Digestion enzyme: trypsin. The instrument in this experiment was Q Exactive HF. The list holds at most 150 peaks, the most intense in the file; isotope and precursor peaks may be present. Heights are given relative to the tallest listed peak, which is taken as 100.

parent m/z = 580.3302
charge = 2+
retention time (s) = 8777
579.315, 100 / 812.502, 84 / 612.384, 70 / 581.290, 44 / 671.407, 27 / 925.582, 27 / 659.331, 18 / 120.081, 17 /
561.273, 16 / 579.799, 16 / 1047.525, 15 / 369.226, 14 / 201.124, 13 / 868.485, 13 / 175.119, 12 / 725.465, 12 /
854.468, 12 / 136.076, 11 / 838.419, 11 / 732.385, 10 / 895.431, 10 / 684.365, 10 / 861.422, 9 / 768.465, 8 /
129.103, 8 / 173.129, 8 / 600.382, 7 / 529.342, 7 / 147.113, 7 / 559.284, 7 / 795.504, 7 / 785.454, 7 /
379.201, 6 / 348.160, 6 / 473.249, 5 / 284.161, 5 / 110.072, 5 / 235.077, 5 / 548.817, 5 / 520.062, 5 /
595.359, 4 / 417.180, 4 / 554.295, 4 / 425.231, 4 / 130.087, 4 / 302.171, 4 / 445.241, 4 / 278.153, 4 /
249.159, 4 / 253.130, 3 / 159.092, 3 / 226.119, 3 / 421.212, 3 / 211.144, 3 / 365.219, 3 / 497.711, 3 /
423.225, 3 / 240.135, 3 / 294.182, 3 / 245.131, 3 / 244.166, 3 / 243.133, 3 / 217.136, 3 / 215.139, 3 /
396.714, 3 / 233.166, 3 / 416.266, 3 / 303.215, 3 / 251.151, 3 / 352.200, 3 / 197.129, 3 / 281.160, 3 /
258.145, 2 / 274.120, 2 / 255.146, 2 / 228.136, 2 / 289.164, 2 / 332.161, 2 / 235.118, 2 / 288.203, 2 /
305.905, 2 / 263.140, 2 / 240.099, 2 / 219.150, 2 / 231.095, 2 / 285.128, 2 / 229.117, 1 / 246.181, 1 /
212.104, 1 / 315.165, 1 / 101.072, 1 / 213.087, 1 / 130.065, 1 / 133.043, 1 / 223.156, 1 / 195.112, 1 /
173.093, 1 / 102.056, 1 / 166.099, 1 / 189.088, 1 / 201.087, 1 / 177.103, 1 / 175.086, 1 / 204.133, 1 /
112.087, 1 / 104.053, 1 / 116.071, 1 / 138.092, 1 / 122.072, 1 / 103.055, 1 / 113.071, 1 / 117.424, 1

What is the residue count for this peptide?
10 residues long.

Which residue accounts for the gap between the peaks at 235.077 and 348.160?
With a residue mass of 113.084, leucine or isoleucine (L/I) matches the gap of 113.083.

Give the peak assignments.
104.053,imm. M
112.087,imm. R-NH3
175.119,y1
235.077,b2
284.161,b3-CH4SO
289.164,y2
348.160,b3
417.180,b4-H2O
595.359,y5-NH3
612.384,y5
725.465,y6
812.502,y7
925.582,y8

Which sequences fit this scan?
  M(+15.99)SLSLPLINR, 0.99

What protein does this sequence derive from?
GDH/6PGL endoplasmic bifunctional protein (H6PD, O95479, Homo sapiens), residues 729 to 738.

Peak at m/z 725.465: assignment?
m/z 725.465, ion y6, the last 6 residues (LPLINR), charge 1+.

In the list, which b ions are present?
b2 and b3.

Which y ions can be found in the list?
y1, y2, y5, y6, y7 and y8.